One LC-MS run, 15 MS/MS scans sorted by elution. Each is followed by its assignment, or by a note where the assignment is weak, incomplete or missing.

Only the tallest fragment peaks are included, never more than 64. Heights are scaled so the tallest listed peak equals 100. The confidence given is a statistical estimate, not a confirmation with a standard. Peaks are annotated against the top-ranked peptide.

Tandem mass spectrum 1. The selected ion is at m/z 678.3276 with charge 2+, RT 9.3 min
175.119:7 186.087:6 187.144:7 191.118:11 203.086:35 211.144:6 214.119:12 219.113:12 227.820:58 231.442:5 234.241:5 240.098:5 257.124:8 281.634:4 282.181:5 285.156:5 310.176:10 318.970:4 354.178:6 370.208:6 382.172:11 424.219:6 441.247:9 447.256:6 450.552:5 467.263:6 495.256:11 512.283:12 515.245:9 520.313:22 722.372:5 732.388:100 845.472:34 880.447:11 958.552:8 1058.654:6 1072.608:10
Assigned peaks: 310.18 (y2 +YK); 520.31 (y4 +PI); 722.37 (y6 +SD); 880.45 (y8 +SA); 219.11 (b2 +FA); 191.12 (a2)
Interpretation: FAEQSASDPIYK, 0.90
PTMs: none; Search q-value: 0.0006; Observed mass: 1354.641 Da

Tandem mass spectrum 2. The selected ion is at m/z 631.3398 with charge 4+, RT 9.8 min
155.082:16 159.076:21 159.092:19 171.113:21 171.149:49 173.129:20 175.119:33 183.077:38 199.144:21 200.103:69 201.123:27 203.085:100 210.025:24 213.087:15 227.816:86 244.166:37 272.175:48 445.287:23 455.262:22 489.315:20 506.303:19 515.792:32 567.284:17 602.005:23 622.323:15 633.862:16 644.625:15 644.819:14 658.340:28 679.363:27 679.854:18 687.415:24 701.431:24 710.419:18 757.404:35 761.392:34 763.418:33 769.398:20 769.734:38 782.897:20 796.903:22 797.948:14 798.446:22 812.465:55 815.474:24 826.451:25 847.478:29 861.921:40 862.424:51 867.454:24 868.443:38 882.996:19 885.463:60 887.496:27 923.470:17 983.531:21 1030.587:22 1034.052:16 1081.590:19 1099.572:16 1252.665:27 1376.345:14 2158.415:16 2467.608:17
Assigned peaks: 175.12 (y1 +R); 445.29 (y4 +AAK); 687.42 (y6 +EL); 815.47 (y7 +Q); 506.30 (y9^2+ +PV); 826.45 (y14^2+); 883.00 (y15^2+ +L); 983.53 (y17^2+ +NS); 1034.05 (y18^2+ +T); 199.14 (b2 +VV); 798.45 (y7-NH3); 171.15 (a2)
Interpretation: VVQETNSLTYRGYPVQELAAKR, 0.90
PTMs: none; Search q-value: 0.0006; Observed mass: 2521.330 Da

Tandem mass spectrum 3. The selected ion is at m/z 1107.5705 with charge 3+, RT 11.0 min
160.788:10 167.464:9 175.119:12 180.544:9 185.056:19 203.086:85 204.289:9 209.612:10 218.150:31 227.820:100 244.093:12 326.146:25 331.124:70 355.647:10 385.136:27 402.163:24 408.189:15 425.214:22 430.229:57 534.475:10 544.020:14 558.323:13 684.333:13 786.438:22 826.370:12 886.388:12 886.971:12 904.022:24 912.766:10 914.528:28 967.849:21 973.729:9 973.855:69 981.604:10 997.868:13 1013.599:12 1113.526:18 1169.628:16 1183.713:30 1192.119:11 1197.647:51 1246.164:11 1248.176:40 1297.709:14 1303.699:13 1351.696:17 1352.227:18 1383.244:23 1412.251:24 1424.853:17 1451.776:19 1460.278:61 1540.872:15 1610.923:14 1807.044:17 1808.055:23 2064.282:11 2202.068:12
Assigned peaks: 218.15 (y2 +AK); 430.23 (y4 +PD); 558.32 (y5 +K); 786.44 (y7 +EV); 914.53 (y8 +K); 1013.60 (y9 +V); 1183.71 (y11 +GL); 1424.85 (y13 +QL); 1610.92 (y15 +AD); 1807.04 (y17 +PV); 904.02 (y17^2+); 1197.65 (y23^2+); 1248.18 (y24^2+ +T); 1297.71 (y25^2+ +V); 1383.24 (y27^2+ +GN); 1460.28 (y29^2+ +PG); 331.12 (b3 +SNE); 402.16 (b4 +A); 826.37 (b9); 1451.78 (y29-NH3^2+); 185.06 (b2-NH3); 385.14 (b4-NH3); 244.09 (internal NE); 326.15 (internal PGGN); 425.21 (internal PGGNV); 1808.06 (y17 iso1)
Interpretation: SNEAPGGNVTGTSDLNPVADQLGLVKEVKPDAK, 0.99
PTMs: none; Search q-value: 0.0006; Observed mass: 3319.690 Da

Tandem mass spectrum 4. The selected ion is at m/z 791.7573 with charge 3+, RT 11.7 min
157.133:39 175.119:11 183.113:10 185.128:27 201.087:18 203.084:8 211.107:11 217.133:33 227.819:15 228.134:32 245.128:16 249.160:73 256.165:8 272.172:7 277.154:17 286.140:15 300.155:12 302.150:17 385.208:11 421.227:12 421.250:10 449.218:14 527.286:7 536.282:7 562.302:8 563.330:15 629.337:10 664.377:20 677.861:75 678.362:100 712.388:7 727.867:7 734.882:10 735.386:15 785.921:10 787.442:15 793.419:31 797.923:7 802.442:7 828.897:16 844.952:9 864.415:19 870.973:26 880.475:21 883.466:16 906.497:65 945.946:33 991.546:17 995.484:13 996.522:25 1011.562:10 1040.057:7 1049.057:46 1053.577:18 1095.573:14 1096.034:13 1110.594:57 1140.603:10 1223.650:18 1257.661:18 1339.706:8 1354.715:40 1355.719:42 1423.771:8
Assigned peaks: 802.44 (y7); 996.52 (y9 +GH); 1223.65 (y11 +QV); 1423.77 (y13 +TV); 712.39 (y13^2+); 785.92 (y14^2+ +F); 870.97 (y16^2+ +GL); 906.50 (y17^2+ +A); 991.55 (y19^2+ +GL); 1049.06 (y20^2+ +D); 277.15 (b2 +YI); 1040.06 (y20-H2O^2+); 249.16 (a2); 286.14 (internal IDG)
Interpretation: YIDGLAGLFTVQVGHGREEIAK, 0.60; else YLDGLAGLFTVQVGHGREEIAK, 0.25
I/L variants: identical fragment masses.
Observed mass: 2372.250 Da

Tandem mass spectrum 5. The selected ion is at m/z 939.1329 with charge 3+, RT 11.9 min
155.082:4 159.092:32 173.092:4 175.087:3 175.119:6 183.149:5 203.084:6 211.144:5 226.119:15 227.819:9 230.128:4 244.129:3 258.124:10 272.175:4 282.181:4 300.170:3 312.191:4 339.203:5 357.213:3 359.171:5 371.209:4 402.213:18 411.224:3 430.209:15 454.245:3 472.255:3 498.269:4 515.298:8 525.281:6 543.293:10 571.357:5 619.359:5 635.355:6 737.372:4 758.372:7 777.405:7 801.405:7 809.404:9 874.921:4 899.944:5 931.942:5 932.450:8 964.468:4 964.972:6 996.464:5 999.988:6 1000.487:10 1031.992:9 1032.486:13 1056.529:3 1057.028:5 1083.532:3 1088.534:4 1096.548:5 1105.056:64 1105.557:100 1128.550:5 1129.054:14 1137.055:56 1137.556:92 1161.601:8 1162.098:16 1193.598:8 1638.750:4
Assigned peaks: 175.12 (y1 +R); 635.36 (y5); 809.40 (y15^2+); 874.92 (y16^2+ +M); 931.94 (y17^2+ +N); 996.46 (y18^2+ +E); 1031.99 (y19^2+ +A); 1088.53 (y20^2+ +L); 1137.06 (y21^2+ +P); 1193.60 (y22^2+ +L); 173.09 (b2 +AT); 244.13 (b3 +A); 430.21 (b4 +W); 543.29 (b5 +L); 571.36 (y5-CH4SO); 777.41 (y15-CH4SO^2+); 899.94 (y17-CH4SO^2+); 964.47 (y18-CH4SO^2+); 999.99 (y19-CH4SO^2+); 1056.53 (y20-CH4SO^2+); 1105.06 (y21-CH4SO^2+); 1128.55 (y21-NH3^2+); 1161.60 (y22-CH4SO^2+); 155.08 (b2-H2O); 226.12 (b3-H2O); 525.28 (b5-H2O); 402.21 (a4); 515.30 (a5); 282.18 (internal PLA); 359.17 (internal TAW); 371.21 (internal AWL); 411.22 (internal PLAE); 472.26 (internal TAWL); 159.09 (W immonium); 932.45 (y17^2+ iso1); 964.97 (y18-CH4SO^2+ iso1); 1000.49 (y19-CH4SO^2+ iso1); 1032.49 (y19^2+ iso1); 1057.03 (y20-CH4SO^2+ iso1); 1105.56 (y21-CH4SO^2+ iso1); 1137.56 (y21^2+ iso1); 1162.10 (y22-CH4SO^2+ iso1)
Interpretation: ATAWLPLAENMPGSSAQRPSDVLTM[+15.9949]R, 0.45; else ATAWLPLAENM[+15.9949]PGSSAQRPSDVLTMR, 0.45
Same sequence; the site is what is uncertain.
Observed mass: 2814.377 Da

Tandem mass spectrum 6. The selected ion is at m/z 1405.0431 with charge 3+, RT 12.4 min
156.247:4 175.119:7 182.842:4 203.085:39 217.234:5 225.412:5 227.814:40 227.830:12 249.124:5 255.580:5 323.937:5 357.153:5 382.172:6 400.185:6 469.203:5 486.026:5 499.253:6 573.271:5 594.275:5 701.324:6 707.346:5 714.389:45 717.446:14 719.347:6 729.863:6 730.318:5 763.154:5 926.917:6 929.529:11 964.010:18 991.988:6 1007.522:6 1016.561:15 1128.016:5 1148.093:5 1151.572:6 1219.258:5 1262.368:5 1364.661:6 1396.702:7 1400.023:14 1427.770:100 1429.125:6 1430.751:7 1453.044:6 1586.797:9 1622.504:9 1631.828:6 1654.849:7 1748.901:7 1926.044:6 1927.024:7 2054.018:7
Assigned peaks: 175.12 (y1 +R); 717.45 (y6); 929.53 (y8 +PD); 1016.56 (y9 +S); 1427.77 (y14); 714.39 (y14^2+); 249.12 (b2 +FT); 707.35 (b12^2+); 1654.85 (b14 +QI); 991.99 (b17^2+ +EQA); 2054.02 (b18 +A); 701.32 (b6-NH3); 357.15 (internal NQN); 400.19 (internal EQAA); 499.25 (internal QIEQ)
Interpretation: FTLNQNPINHYAQIEQAAFSPSNTVPGTGVSPDKMLLGR, 0.90
PTMs: none; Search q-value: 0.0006; Observed mass: 4212.107 Da

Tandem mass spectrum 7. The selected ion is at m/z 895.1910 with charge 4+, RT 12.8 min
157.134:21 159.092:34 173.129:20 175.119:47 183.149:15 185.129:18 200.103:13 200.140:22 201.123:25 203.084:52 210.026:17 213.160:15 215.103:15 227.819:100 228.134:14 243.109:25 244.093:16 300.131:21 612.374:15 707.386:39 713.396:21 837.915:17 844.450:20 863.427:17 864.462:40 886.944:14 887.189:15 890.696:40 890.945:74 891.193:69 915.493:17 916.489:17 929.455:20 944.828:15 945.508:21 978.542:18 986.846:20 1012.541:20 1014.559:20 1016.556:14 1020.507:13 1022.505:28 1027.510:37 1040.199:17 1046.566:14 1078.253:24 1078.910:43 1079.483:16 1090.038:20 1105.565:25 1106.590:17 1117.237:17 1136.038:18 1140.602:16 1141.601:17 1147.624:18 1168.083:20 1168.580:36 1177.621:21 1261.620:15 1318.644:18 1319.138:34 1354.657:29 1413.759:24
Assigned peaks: 175.12 (y1 +R); 1090.04 (y20^2+); 1168.08 (y22^2+ +GV); 243.11 (b2 +NQ); 300.13 (b3 +G); 890.70 (parent-H2O^4+); 890.95 (parent-H2O^4+ iso1); 891.19 (parent-H2O^4+ iso2); 1168.58 (y22^2+ iso1)
Interpretation: NQGLTPFLADDAGVDSGLMIAHYTQAAMVSEAKR, 0.60
Observed mass: 3576.735 Da

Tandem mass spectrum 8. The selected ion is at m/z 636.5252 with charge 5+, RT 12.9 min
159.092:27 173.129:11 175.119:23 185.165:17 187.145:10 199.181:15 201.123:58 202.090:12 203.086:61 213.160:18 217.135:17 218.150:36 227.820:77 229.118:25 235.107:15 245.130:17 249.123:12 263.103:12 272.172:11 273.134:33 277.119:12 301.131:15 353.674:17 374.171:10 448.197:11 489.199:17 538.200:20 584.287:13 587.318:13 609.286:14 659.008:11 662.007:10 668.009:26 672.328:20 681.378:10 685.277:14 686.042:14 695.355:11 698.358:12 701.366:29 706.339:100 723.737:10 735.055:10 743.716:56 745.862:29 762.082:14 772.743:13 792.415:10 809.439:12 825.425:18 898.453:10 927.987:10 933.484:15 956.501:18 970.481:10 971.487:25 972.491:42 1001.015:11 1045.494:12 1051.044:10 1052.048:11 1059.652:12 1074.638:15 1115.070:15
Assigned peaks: 218.15 (y2 +AK); 609.29 (y5 +FED); 706.34 (y6 +P); 353.67 (y6^2+); 229.12 (b2 +DL); 668.01 (b17^3+); 1051.04 (b18^2+ +V); 1115.07 (b19^2+ +Q); 743.72 (b19^3+); 201.12 (a2); 374.17 (internal PFE); 489.20 (internal PFED); 159.09 (W immonium)
Interpretation: DLFEAIKKGDYPSWTLHVQIMPFEDAK, 0.90
PTMs: none; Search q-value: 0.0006; Observed mass: 3177.590 Da

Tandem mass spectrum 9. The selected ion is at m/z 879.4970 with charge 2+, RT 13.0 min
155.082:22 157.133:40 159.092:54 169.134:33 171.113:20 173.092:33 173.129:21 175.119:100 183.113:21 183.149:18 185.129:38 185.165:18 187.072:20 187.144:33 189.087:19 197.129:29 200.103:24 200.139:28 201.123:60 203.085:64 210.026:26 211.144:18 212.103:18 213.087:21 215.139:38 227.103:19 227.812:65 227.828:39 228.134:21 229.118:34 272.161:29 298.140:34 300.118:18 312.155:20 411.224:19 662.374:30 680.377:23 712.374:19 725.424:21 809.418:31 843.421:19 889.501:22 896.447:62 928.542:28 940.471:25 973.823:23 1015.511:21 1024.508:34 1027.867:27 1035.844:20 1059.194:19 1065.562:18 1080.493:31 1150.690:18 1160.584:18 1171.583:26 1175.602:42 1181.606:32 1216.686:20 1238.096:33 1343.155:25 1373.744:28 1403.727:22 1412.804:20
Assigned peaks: 928.54 (y10); 1373.74 (y15); 173.09 (b2 +TA); 272.16 (b3 +V); 1015.51 (b12); 200.14 (y2-H2O); 201.12 (y2-NH3); 155.08 (b2-H2O)
Interpretation: TAVIGSGLMGAGIAEVLAK, 0.90
PTMs: none; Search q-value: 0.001; Observed mass: 1756.979 Da

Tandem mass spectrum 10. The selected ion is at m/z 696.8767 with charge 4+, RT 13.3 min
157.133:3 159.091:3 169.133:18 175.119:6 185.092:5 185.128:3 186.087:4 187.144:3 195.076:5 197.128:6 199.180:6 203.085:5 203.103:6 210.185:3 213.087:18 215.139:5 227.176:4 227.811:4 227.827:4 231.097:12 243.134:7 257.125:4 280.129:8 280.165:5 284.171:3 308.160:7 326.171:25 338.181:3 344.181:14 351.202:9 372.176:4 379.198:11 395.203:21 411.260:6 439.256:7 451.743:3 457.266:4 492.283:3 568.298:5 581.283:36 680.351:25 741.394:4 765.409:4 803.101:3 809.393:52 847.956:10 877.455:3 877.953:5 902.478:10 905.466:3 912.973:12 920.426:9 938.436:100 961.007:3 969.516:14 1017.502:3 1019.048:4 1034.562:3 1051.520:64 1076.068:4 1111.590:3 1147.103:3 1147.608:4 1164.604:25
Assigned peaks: 284.17 (y2 +HK); 877.46 (y14^2+); 912.97 (y15^2+ +A); 969.52 (y16^2+ +L); 1019.05 (y17^2+ +V); 1076.07 (y18^2+ +N); 1111.59 (y19^2+ +A); 741.39 (y19^3+); 1147.10 (y20^2+ +A); 280.13 (b3 +[-17.0265]-QAP); 379.20 (b4 +V); 492.28 (b5 +L); 961.01 (y16-NH3^2+); 351.20 (a4); 877.95 (y14^2+ iso1); 1147.61 (y20^2+ iso1)
Interpretation: [-17.0265]-QAPVLAANVLAALRGETEFKQYFHK, 0.90
PTMs: cyclisation to pyroglutamate on the N-terminus; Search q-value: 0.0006; Observed mass: 2783.478 Da
Probable second peptide in the scan: ETLLEEVWGYR (2+, m/z 697.85): 175.12 (y1); 231.10 (b2); 338.18 (y2); 344.18 (b3); 395.20 (y3); 457.27 (b4); 581.28 (y4); 680.35 (y5); 809.39 (y6); 938.44 (y7); 1051.52 (y8); 1164.60 (y9)

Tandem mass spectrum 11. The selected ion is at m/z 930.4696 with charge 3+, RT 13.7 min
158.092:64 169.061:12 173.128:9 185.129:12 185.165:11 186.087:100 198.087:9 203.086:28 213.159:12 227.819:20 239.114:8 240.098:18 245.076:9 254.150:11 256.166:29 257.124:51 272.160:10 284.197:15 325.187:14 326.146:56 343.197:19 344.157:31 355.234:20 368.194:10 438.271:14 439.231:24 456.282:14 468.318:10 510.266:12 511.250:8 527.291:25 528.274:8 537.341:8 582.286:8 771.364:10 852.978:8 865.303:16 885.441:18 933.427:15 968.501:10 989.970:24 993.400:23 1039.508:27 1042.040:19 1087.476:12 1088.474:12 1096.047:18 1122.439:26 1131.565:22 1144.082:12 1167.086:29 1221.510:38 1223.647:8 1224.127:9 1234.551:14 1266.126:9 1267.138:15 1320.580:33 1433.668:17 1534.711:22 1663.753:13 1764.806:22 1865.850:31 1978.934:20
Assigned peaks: 865.30 (y7); 993.40 (y8 +K); 1122.44 (y9 +E); 1221.51 (y10 +V); 1320.58 (y11 +V); 1433.67 (y12 +L); 1534.71 (y13 +T); 1663.75 (y14 +E); 1764.81 (y15 +T); 1865.85 (y16 +T); 933.43 (y16^2+); 1978.93 (y17 +L); 989.97 (y17^2+); 1039.51 (y18^2+ +V); 1096.05 (y19^2+ +L); 1131.57 (y20^2+ +A); 1167.09 (y21^2+ +A); 1267.14 (y23^2+ +SI); 186.09 (b2 +NA); 257.12 (b3 +A); 344.16 (b4 +S); 528.27 (b6 +IA); 245.08 (y2-H2O); 169.06 (b2-NH3); 239.11 (b3-H2O); 240.10 (b3-NH3); 326.15 (b4-H2O); 439.23 (b5-H2O); 510.27 (b6-H2O); 511.25 (b6-NH3); 582.29 (b7-NH3); 158.09 (a2); 185.13 (internal IA); 185.17 (internal LV-CO); 213.16 (internal LV); 254.15 (internal ASI-H2O); 256.17 (internal IAA); 272.16 (internal ASI); 284.20 (internal ALV); 343.20 (internal AASI); 355.23 (internal AALV); 456.28 (internal VVEK)
Interpretation: NAASIAALVLTTETLVVEKKDDEDED, 0.99
PTMs: none; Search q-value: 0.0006; Observed mass: 2788.387 Da

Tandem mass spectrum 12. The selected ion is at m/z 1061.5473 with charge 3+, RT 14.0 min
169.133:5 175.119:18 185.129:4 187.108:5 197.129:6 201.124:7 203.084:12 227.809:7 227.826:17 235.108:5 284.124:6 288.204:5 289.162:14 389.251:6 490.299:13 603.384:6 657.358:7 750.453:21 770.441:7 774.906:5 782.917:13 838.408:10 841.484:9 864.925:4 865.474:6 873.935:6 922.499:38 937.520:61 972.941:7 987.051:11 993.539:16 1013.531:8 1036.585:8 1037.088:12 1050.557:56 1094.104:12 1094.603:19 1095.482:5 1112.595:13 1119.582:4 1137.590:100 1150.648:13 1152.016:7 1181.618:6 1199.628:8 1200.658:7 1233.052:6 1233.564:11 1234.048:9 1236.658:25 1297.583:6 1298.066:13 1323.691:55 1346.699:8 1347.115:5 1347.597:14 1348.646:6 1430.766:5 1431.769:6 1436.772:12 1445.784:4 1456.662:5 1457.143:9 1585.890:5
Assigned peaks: 175.12 (y1 +R); 288.20 (y2 +L); 389.25 (y3 +T); 490.30 (y4 +T); 603.38 (y5 +L); 750.45 (y6 +F); 865.47 (y7 +D); 922.50 (y8 +G); 993.54 (y9 +A); 1050.56 (y10 +G); 1137.59 (y11 +S); 1236.66 (y12 +V); 1323.69 (y13 +S); 1436.77 (y14 +L); 657.36 (b7); 770.44 (b8 +I); 841.48 (b9 +A); 1013.53 (b11 +GD); 1112.60 (b12 +V); 1199.63 (b13 +S); 1346.70 (b14 +F); 838.41 (b17^2+ +VDD); 873.94 (b18^2+ +A); 1119.58 (y11-H2O); 1181.62 (b13-H2O); 864.93 (b18-H2O^2+); 185.13 (internal IA); 187.11 (internal VS); 201.12 (internal LS); 235.11 (internal SF)
Interpretation: IKEAGGTIAGDVSFVDDALSVSGAGDFLTTLR, 0.99
PTMs: none; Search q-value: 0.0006; Observed mass: 3181.620 Da

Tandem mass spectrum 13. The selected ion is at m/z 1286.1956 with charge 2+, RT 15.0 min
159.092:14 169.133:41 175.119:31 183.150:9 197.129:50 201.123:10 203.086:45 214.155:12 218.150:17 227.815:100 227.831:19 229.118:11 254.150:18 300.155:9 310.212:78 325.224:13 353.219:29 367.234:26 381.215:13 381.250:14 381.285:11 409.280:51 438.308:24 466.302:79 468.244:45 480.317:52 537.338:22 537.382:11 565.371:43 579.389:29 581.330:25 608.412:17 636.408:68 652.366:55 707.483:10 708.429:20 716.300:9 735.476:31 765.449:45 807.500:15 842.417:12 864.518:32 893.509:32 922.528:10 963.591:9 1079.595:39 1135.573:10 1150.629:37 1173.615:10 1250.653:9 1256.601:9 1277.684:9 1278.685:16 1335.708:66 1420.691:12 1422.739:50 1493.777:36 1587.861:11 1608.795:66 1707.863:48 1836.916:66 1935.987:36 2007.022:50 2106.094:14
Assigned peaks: 218.15 (y2 +AK); 381.22 (y3 +Y); 468.24 (y4 +S); 581.33 (y5 +L); 652.37 (y6 +A); 765.45 (y7 +L); 893.51 (y8 +Q); 1079.60 (y9 +W); 1150.63 (y10 +A); 1278.69 (y11 +Q); 1335.71 (y12 +G); 1422.74 (y13 +S); 1493.78 (y14 +A); 1608.80 (y15 +D); 1707.86 (y16 +V); 1836.92 (y17 +E); 1935.99 (y18 +V); 2007.02 (y19 +A); 2106.09 (y20 +V); 254.15 (b3 +GVP); 353.22 (b4 +V); 466.30 (b5 +L); 565.37 (b6 +V); 636.41 (b7 +A); 735.48 (b8 +V); 864.52 (b9 +E); 963.59 (b10 +V); 201.12 (y2-NH3); 325.22 (a4); 438.31 (a5); 608.41 (a7); 707.48 (a8); 1277.68 (parent-NH3^2+); 169.13 (internal VP-CO); 197.13 (internal VP); 229.12 (internal VE); 300.16 (internal AVE); 310.21 (internal PVL); 409.28 (internal VPVL); 480.32 (internal PVLVA); 579.39 (internal PVLVAV); 159.09 (W immonium)
Interpretation: GVPVLVAVEVDASGQAWQLALSYAK, 0.99
PTMs: none; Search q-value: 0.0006; Observed mass: 2570.377 Da

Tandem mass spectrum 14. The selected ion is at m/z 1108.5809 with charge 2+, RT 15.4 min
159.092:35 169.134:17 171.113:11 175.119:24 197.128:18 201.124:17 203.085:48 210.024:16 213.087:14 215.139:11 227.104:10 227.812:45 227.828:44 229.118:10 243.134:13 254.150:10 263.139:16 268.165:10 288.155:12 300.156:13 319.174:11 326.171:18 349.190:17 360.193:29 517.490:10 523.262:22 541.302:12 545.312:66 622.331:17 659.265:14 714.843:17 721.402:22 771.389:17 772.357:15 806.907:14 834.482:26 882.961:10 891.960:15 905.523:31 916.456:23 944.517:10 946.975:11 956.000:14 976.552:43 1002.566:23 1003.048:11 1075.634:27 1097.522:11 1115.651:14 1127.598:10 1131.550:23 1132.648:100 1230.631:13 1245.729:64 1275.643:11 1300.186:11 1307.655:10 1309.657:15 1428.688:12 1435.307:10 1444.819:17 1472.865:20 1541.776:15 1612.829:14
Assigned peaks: 349.19 (y3 +MAK); 545.31 (y5 +PV); 1002.57 (y10); 1115.65 (y11 +I); 1444.82 (y14 +ESI); 659.27 (b6); 772.36 (b7 +I); 201.12 (y2-NH3)
Interpretation: MSDPDLIESIISAVSIPVMAK, 0.90
PTMs: none; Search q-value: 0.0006; Observed mass: 2215.147 Da

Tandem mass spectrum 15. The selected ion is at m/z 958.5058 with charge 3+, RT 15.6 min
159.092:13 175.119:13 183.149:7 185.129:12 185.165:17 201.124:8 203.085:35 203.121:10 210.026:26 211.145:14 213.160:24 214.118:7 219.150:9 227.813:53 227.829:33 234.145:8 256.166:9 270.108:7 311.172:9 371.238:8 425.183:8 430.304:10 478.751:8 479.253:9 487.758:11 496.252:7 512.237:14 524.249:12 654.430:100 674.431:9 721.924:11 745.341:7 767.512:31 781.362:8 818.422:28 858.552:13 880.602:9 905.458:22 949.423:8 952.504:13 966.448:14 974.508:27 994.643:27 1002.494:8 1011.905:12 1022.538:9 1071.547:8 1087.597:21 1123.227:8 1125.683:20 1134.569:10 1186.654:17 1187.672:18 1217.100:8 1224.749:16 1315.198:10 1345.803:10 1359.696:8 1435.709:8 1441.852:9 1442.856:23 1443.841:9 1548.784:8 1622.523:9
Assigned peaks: 175.12 (y1 +R); 654.43 (y6); 767.51 (y7 +I); 880.60 (y8 +L); 994.64 (y9 +N); 1125.68 (y10 +M); 1224.75 (y11 +V); 425.18 (b3 +YFN); 524.25 (b4 +V); 966.45 (b9); 949.42 (b9-NH3); 496.25 (a4); 952.50 (parent-H2O^3+); 512.24 (internal PDLAD); 159.09 (W immonium)
Interpretation: YFNVAGAGWPDLADTAVMNLIPIVLGR, 0.90
PTMs: none; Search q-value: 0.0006; Observed mass: 2872.496 Da

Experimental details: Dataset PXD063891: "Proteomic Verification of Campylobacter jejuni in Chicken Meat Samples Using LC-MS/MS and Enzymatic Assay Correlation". Bacterial colonies isolated from retail chicken meat, screened with a chromogenic hippuricase assay for Campylobacter jejuni, were analysed by shotgun proteomics to verify species identity. Isolates with both positive and negative enzymatic results were included. Recorded for this sample: material: bacterial colonies isolated from retail chicken meat; medium: selective agar, microaerobic, 37 °C; extract: whole-cell lysate, in-gel trypsin digest. Enzyme: trypsin. MS used: Orbitrap Exploris 240.